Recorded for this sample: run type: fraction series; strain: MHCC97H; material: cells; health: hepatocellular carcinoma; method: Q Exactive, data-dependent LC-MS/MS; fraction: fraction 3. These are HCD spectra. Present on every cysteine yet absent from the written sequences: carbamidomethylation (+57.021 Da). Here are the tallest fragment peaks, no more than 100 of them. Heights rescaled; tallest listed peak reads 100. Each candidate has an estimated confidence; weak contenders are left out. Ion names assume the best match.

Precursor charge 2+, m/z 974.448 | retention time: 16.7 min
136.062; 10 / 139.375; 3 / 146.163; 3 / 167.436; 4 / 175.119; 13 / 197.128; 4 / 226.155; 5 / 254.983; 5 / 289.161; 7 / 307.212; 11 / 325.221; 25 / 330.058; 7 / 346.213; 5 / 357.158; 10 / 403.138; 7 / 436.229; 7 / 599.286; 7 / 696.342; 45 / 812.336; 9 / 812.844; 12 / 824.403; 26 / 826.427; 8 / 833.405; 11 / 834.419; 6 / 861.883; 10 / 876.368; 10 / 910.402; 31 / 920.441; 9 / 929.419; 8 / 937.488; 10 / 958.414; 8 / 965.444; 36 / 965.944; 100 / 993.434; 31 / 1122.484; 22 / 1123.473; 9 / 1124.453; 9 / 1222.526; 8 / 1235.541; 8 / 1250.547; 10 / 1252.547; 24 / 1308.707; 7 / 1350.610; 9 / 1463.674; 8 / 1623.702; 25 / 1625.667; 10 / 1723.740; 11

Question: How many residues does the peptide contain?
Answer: 15 residues long.

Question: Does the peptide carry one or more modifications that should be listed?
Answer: No modification to report.

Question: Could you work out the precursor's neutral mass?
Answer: 1946.881 Da, calculated as (m/z − 1.00728) × 2.

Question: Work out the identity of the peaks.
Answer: 175.12 y1; 289.16 y2; 436.23 y3; 696.34 y5; 833.41 y6; 993.43 y7; 1122.48 y8; 1463.67 y11; 1623.70 y12; 812.34 y12++; 861.88 y13++; 910.40 y14++; 226.16 b2; 325.22 b3; 599.29 b5; 826.43 b7; 1252.55 b10; 307.21 b3-H2O; 1235.54 b10-NH3; 965.44 parent-H2O++; 965.94 parent-NH3++; 197.13 int(PV); 357.16 int(PVC); 403.14 int(CNQ); 812.84 y12++ 13C

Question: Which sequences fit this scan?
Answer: KPVCNQVECHPYFNR
Assignment confidence: near certain
Alternatives: none found

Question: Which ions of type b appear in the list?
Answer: b2, b3, b5, b7 and b10.

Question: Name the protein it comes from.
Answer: Aldo-keto reductase family 1 member C3 (AKR1C3, P42330), residues 185 to 199.